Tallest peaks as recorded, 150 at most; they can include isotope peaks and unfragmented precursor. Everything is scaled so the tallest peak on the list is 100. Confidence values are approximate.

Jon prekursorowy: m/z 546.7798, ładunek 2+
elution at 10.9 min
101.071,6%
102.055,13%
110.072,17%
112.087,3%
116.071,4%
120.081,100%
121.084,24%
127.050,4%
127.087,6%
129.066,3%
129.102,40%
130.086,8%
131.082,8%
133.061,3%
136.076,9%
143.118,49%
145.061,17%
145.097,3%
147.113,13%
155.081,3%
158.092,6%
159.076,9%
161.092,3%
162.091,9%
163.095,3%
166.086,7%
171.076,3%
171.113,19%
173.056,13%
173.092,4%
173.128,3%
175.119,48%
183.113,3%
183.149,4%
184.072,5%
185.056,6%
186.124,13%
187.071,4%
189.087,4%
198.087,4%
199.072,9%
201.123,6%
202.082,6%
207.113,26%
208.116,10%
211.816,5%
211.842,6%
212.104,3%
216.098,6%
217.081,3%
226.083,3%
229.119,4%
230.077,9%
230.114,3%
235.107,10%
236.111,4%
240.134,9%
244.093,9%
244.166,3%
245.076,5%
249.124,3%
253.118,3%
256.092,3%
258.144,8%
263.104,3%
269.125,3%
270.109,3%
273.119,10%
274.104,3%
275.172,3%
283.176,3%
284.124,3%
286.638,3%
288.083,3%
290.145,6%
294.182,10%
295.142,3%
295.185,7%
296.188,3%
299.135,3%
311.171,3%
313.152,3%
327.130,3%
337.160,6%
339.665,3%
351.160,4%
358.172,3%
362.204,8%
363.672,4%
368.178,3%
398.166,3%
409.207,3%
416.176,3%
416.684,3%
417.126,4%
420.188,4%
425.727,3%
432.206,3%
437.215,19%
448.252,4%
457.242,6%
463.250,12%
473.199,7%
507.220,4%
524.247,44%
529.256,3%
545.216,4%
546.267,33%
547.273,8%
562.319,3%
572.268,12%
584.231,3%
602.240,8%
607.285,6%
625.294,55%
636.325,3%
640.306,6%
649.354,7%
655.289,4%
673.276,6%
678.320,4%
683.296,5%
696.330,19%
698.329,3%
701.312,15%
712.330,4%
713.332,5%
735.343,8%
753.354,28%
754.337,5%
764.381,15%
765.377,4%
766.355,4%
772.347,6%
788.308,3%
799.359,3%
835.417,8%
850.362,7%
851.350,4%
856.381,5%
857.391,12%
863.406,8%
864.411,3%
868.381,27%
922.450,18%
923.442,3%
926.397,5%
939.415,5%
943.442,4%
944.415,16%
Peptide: GLSADSVTSQK, fairly confident
Mods: none; Chemical formula: C44H77N13O19; Cleavages seen: 9 of 10; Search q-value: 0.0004; Protein match: Peroxiredoxin DOT5 (DOT5, P40553); Protein positions: 129-139; Specificity: one end was not made by the enzyme
Fragment ions: 143.118 is a2, 129.102 is y1-H2O, 171.113 is b2, 922.450 is y9, 764.381 is y7, 147.113 is y1, 463.250 is y4, 240.134 is b3-H2O, 258.144 is b3, 835.417 is y8, 362.204 is y3, 130.086 is y1-NH3, 649.354 is y6, 101.071 is Q immonium, 765.377 is y7+i, 409.207 is y8-H2O(2+), 562.319 is y5, 275.172 is y2, 311.171 is b4-H2O

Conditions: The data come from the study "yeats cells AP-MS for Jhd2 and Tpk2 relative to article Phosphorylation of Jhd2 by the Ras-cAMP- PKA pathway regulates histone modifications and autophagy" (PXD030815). The origin of the sample is Saccharomyces cerevisiae. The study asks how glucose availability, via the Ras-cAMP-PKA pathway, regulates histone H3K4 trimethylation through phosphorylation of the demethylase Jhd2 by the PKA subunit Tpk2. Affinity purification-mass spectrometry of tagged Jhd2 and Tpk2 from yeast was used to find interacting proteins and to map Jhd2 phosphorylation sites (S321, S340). Conditions of this sample: material: affinity-purified protein complexes from cell lysate; medium: YPD rich medium; time: grown to OD600 1.0; extract: anti-FLAG or IgG bead affinity purification, on-bead trypsin digest. Proteins were subjected to digestion with trypsin. Mass spectrometer Q Exactive HF, fragmentation HCD.